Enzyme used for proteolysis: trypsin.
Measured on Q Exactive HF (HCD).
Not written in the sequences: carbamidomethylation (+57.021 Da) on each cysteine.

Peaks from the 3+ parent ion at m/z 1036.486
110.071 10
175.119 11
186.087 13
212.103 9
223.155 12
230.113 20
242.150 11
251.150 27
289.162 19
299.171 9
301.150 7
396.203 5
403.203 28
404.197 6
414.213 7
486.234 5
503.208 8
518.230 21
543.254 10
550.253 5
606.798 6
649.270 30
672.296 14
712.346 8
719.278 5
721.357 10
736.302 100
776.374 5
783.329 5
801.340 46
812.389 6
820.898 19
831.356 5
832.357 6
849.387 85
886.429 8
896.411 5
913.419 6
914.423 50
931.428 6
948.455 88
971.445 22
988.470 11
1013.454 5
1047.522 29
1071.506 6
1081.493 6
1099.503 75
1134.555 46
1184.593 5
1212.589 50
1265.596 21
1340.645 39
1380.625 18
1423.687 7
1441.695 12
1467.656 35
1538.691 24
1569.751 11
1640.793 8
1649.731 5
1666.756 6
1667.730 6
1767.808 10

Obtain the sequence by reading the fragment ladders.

From precursor m/z 1036.486 and charge 3+, the neutral mass comes to 3106.436 Da.

The y series goes from the C-terminus, and its starting value is water plus a proton (19.018):
y1 175.119: +156.101 = R
y2 289.162: +114.043 = N
y3 403.203: +114.041 = N
y4 518.230: +115.027 = D
y5 649.270: +131.040 = M
y6 736.302: +87.032 = S
y7 849.387: +113.085 = L/I
y8 948.455: +99.068 = V
y9 1047.522: +99.067 = V
y10 1134.555: +87.033 = S
y11 1265.596: +131.041 = M
y12 1380.625: +115.029 = D
y13 1467.656: +87.031 = S
y14 1538.691: +71.035 = A
y15 1666.756: +128.065 = Q
y16 1767.808: +101.052 = T
MH+ exceeds the last y ion by 1339.64, corresponding to a stretch of undetermined residues

Start at 1.007 (a proton) and follow the b series from the N-terminus:
b2 251.150: +250.143 = a gap consistent with H + L/I
b3 414.213: +163.063 = Y
b4 543.254: +129.041 = E
b5 672.296: +129.042 = E
b6 801.340: +129.044 = E
b7 914.423: +113.083 = L/I
b8 971.445: +57.022 = G
b9 1099.503: +128.058 = Q
b10 1212.589: +113.086 = L/I
b11 1340.645: +128.056 = Q
b12 1441.695: +101.050 = T
b13 1569.751: +128.056 = Q
b14 1640.793: +71.042 = A

Reading, N- to C-terminus: <gap 250.143>YEEELGQLQTQASDMSVVLSMDNNR (unresolved stretches are given as masses). I and L are not distinguished.

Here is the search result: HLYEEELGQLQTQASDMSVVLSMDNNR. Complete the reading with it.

250.143 Da is HL, whose residues add up to 250.143.
Its calculated mass is 3106.434 Da, and the precursor gives 3106.436.

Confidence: very strong, 99%
Fragment ions: 110.071 is H immonium, 175.119 is y1, 186.087 is internal GQ, 212.103 is internal QT-18, 223.155 is a2, 230.113 is internal QT, 242.150 is internal QL, 251.150 is b2, 289.162 is y2, 299.171 is internal LGQ, 301.150 is internal TQA, 396.203 is b3-18, 403.203 is y3, 414.213 is b3, 518.230 is y4, 543.254 is b4, 550.253 is b9(2+), 606.798 is b10(2+), 649.270 is y5, 672.296 is b5, 712.346 is b12-18(2+), 719.278 is y6-17, 721.357 is b12(2+), 736.302 is y6, 776.374 is b13-18(2+), 783.329 is b6-18, 801.340 is b6, 812.389 is b14-17(2+), 820.898 is b14(2+), 832.357 is y7-17, 849.387 is y7, 886.429 is a7, 896.411 is b7-18, 913.419 is b16-17(2+), 914.423 is b7, 931.428 is y8-17, 948.455 is y8, 971.445 is b8, 1047.522 is y9, 1071.506 is a9, 1081.493 is b9-18, 1099.503 is b9, 1134.555 is y10, 1184.593 is a10, 1212.589 is b10, 1265.596 is y11, 1340.645 is b11, 1380.625 is y12, 1423.687 is b12-18, 1441.695 is b12, 1467.656 is y13, 1538.691 is y14, 1569.751 is b13, 1640.793 is b14, 1649.731 is y15-17, 1666.756 is y15, 1767.808 is y16